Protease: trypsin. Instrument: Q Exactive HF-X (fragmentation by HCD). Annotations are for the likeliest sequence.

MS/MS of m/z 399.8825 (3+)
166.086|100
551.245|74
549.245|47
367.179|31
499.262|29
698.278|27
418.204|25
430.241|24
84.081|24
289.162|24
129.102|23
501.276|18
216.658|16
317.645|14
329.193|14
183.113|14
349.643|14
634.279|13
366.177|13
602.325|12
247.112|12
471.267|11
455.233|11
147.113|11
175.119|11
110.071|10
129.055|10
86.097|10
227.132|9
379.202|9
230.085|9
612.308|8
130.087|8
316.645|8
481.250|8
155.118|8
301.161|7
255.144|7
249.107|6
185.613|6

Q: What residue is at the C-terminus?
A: It is arginine (R).

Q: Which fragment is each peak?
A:
175.119,y(1)
255.144,y(2)-NH3
301.161,b(3)
329.193,y(3)
430.241,y(4)
471.267,a(5)
481.250,b(5)-H2O
499.262,b(5)
501.276,y(5)
602.325,y(6)

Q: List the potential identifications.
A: SRGPTPTATGPR - almost certain

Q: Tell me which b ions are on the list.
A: b3 and b5.